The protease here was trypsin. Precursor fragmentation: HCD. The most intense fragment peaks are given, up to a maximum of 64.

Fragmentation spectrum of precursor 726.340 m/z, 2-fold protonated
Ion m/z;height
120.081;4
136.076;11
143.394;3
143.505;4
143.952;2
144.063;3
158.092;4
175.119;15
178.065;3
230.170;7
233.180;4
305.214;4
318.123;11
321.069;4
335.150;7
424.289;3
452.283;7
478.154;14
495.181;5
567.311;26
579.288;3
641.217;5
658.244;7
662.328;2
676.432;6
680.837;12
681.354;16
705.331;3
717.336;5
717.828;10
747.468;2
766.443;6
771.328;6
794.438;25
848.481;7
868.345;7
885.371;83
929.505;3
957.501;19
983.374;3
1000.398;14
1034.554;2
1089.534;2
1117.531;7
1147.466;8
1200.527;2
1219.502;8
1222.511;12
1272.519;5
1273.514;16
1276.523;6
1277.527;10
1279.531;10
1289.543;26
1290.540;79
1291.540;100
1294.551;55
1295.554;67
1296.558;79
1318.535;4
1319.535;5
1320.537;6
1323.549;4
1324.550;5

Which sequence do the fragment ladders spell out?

Charge 2+ and m/z 726.340 put the neutral mass of the precursor at 1450.665 Da.

y ions: C-terminus first, starting mass water plus a proton (19.018):
y1 175.119: +156.101 = R
y2 335.150: +160.031 = C(+57.02)
y3 495.181: +160.031 = C(+57.02)
y4 658.244: +163.063 = Y
y5 771.328: +113.084 = L/I
y6 885.371: +114.043 = N
y7 1000.398: +115.027 = D
Mass difference, last y ion to MH+: 451.27 = F with the terminal +304.21

In the b series, reading runs from the N-terminus and begins at a proton (1.007):
b1 452.283: +451.276 = F with the terminal +304.21
b2 567.311: +115.028 = D
b3 681.354: +114.043 = N
b4 794.438: +113.084 = L/I
b5 957.501: +163.063 = Y
b6 1117.531: +160.030 = C(+57.02)
How far from the last b ion to MH+ minus water? 316.13 = a gap that may be C(+57.02) + R (this step gives no order)

Answer: the peptide is (+304.21)-FDNLYC(+57.02)C(+57.02)R, with calculated mass 1450.666 Da. The mass differences alone cannot distinguish L from I.

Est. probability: 0.99
Marked peaks: {"120.081": "immonium F", "136.076": "immonium Y", "158.092": "y1-17", "175.119": "y1", "305.214": "intact tag", "318.123": "y2-17", "335.150": "y2", "424.289": "a1", "452.283": "b1", "478.154": "y3-17", "495.181": "y3", "567.311": "b2", "641.217": "y4-17", "658.244": "y4", "681.354": "b3", "717.336": "prec-18(2+)", "717.828": "prec-17(2+)", "766.443": "a4", "771.328": "y5", "794.438": "b4", "868.345": "y6-17", "885.371": "y6", "929.505": "a5", "957.501": "b5", "983.374": "y7-17", "1000.398": "y7", "1089.534": "a6", "1117.531": "b6"}